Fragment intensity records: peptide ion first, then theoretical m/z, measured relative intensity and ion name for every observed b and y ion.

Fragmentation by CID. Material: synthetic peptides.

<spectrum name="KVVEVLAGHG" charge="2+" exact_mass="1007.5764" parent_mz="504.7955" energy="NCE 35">
<masses>213.10 228.17 270.12 277.16 327.24 341.16 370.24 391.21 440.75 454.24 456.28 467.28 553.31 555.35 668.43 682.35 739.47 781.42 796.49 880.49</masses>
<heights>72 156 84 24 72 132 108 108 193 373 205 879 241 156 132 301 120 999 144 662</heights>
<annotation>"y2" "b2" "y3" "y6^2" "b3" "y4" "b7^2" "y8^2" "y9^2" "y5" "b4" "b9^2" "y6" "b5" "b6" "y7" "b7" "y8" "b8" "y9"</annotation>
</spectrum>

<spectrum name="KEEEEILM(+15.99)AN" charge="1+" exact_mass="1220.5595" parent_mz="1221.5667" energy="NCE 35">
<masses>464.22 516.23 645.27 706.34 758.36 835.39 871.44 964.43 1018.48 1089.51 1093.47</masses>
<heights>20 20 70 20 380 40 589 20 410 999 10</heights>
<annotation>"y4" "b4" "b5" "y6" "b6" "y7" "b7" "y8" "b8" "b9" "y9"</annotation>
</spectrum>

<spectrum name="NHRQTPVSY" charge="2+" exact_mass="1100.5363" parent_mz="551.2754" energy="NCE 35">
<masses>182.08 252.11 269.11 319.16 368.18 408.21 417.22 460.74 465.23 494.25 536.27 566.28 637.32 694.34 833.44 850.44 920.47</masses>
<heights>50 110 230 40 70 100 999 849 450 120 70 40 599 20 260 180 20</heights>
<annotation>"y1" "b2" "y2" "b5^2" "y3" "b3" "b7^2" "b8^2" "y4" "y8^2" "b4" "y5" "b5" "y6" "b7" "y7" "b8"</annotation>
</spectrum>

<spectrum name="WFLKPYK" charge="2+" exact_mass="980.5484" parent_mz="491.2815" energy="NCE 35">
<masses>147.11 310.18 334.15 398.24 407.23 418.23 447.24 535.32 575.33 648.41 795.48 835.45</masses>
<heights>30 20 310 50 250 30 90 150 20 999 220 140</heights>
<annotation>"y1" "y2" "b2" "y6^2" "y3" "b6^2" "b3" "y4" "b4" "y5" "y6" "b6"</annotation>
</spectrum>

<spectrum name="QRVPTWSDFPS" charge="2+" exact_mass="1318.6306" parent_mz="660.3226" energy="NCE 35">
<masses>203.10 285.17 350.17 384.24 428.23 465.20 481.29 485.74 552.23 559.27 582.34 596.29 607.80 738.31 768.42 839.36 855.45 936.41 970.47 1035.48 1117.54</masses>
<heights>359 78 187 172 31 31 31 156 125 437 94 78 281 47 187 16 94 219 265 62 999</heights>
<annotation>"y2" "b2" "y3" "b3" "b7^2" "y4" "b4" "b8^2" "y5" "b9^2" "b5" "y10^2" "b10^2" "y6" "b6" "y7" "b7" "y8" "b8" "y9" "b9"</annotation>
</spectrum>

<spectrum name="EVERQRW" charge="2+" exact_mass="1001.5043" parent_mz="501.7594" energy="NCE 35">
<masses>205.10 229.12 323.18 361.20 387.70 399.71 437.24 489.26 514.26 642.32 873.47</masses>
<heights>62 31 562 156 31 999 749 187 62 62 62</heights>
<annotation>"y1" "b2" "y4^2" "y2" "y5^2" "b6^2" "y6^2" "y3" "b4" "b5" "y6"</annotation>
</spectrum>

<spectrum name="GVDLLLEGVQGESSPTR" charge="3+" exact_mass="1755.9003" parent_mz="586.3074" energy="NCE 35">
<masses>175.12 187.11 272.12 274.15 367.18 373.22 385.21 431.21 460.25 480.74 498.29 509.25 547.28 573.77 611.38 630.31 676.33 686.86 733.35 740.42 743.40 797.44 800.91 861.41 896.51 1024.57 1081.59</masses>
<heights>10 10 90 30 30 20 120 40 20 100 400 420 90 799 280 879 20 460 50 320 180 50 999 20 40 30 10</heights>
<annotation>"y1" "y3^2" "b3" "y5^2" "y7^2" "y3" "b4" "y8^2" "y4" "y9^2" "b5" "y10^2" "y5" "y11^2" "b6" "y12^2" "y6" "y13^2" "y7" "b7" "y14^2" "b8" "y15^2" "y8" "b9" "b10" "b11"</annotation>
</spectrum>

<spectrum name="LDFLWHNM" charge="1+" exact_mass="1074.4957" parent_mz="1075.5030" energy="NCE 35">
<masses>376.19 401.16 489.27 587.24 675.35 700.32 812.41 847.39 926.45 962.42</masses>
<heights>40 440 30 280 150 90 999 629 789 30</heights>
<annotation>"b3" "y3" "b4" "y4" "b5" "y5" "b6" "y6" "b7" "y7"</annotation>
</spectrum>

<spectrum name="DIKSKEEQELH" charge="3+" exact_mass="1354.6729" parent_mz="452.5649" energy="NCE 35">
<masses>156.08 229.12 269.16 398.20 415.72 500.24 526.26 544.27 564.29 600.81</masses>
<heights>200 86 143 57 57 428 57 143 999 143</heights>
<annotation>"y1" "b2" "y2" "y3" "b7^2" "y8^2" "y4" "b9^2" "y9^2" "b10^2"</annotation>
</spectrum>

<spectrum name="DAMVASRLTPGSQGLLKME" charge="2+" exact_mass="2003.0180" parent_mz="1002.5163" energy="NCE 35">
<masses>407.20 520.28 686.34 690.39 731.35 742.88 794.43 799.42 844.43 863.47 905.48 909.48 928.99 945.48 962.50 1042.54 1059.55 1099.56 1160.60 1186.59 1273.68 1314.65 1371.67 1484.75 1516.82 1587.85 1597.84 1725.93</masses>
<heights>50 30 30 30 60 20 10 20 110 10 20 30 450 999 30 20 410 30 50 40 20 90 40 140 20 30 190 10</heights>
<annotation>"y3" "y4" "b14^2" "y6" "b7" "b15^2" "y15^2" "b16^2" "b8" "b17^2" "y8" "y17^2" "b18^2" "b9" "y9" "b10" "y10" "b11" "y11" "b12" "y12" "b13" "b14" "b15" "y14" "y15" "b16" "b17"</annotation>
</spectrum>

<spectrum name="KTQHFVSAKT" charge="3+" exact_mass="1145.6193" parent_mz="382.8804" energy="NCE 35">
<masses>120.07 230.15 248.16 253.15 319.20 321.67 326.69 358.21 371.21 395.22 406.23 414.72 450.24 459.25 495.27 505.30 509.77 514.29 652.37 741.40 899.47</masses>
<heights>80 20 40 20 20 130 70 130 999 10 170 40 100 110 120 190 300 270 10 10 20</heights>
<annotation>"y1" "b2" "y2" "y5^2" "y3" "b5^2" "y6^2" "b3" "b6^2" "y7^2" "y4" "b7^2" "b8^2" "y8^2" "b4" "y5" "y9^2" "b9^2" "y6" "b6" "b8"</annotation>
</spectrum>